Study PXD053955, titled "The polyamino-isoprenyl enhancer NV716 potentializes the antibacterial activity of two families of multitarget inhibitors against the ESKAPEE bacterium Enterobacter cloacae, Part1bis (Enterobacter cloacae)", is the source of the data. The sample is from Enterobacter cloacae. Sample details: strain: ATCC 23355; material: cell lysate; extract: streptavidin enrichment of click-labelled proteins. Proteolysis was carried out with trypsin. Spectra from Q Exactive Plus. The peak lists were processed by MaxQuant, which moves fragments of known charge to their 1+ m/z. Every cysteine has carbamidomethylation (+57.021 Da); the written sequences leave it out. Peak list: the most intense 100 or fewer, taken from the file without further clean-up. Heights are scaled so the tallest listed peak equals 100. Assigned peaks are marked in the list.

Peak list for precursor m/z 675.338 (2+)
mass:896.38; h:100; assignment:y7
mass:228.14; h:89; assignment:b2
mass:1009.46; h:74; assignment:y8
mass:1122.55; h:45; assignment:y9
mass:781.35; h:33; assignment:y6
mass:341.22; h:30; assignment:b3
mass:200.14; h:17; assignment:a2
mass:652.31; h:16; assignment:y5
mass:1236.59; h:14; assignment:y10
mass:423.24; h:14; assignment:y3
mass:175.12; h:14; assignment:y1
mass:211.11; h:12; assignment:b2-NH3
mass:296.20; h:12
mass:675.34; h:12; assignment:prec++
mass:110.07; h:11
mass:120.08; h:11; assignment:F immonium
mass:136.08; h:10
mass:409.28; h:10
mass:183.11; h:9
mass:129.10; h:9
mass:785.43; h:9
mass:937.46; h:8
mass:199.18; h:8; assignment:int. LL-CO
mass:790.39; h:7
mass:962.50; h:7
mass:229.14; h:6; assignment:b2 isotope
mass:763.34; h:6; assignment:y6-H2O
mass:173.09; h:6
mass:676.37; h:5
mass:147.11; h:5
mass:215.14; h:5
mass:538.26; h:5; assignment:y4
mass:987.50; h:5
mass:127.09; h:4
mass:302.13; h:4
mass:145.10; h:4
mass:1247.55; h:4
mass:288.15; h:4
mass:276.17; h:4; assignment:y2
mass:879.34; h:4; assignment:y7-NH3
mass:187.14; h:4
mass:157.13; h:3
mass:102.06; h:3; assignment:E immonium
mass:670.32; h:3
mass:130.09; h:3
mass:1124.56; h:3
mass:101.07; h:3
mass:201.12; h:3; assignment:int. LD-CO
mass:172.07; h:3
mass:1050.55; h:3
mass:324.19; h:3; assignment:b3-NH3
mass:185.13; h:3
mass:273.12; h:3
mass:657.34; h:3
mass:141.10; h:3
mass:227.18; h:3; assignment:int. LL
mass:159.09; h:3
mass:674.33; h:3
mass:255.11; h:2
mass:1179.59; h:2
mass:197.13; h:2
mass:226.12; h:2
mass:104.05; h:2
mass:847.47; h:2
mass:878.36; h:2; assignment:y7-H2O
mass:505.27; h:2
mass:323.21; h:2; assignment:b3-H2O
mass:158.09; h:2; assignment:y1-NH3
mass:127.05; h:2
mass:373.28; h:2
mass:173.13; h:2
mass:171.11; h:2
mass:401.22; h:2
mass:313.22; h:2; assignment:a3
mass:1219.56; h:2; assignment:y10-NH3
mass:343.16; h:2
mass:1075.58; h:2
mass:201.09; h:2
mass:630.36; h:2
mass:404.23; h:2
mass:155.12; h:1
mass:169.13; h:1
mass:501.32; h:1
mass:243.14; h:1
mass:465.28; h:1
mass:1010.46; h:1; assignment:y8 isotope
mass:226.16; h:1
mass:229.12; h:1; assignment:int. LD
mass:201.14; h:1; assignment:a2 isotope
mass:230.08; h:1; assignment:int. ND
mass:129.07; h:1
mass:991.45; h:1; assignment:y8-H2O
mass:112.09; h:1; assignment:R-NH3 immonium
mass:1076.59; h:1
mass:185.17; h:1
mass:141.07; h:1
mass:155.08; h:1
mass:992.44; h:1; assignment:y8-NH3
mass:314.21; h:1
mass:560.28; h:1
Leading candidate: INLLDENDFTR (0.99)
Mods: none
Theoretical neutral mass: 1348.6623 Da
Bond coverage: 10 of 10
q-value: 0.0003
Observed mass: 1348.661 Da
Order taken from the database: none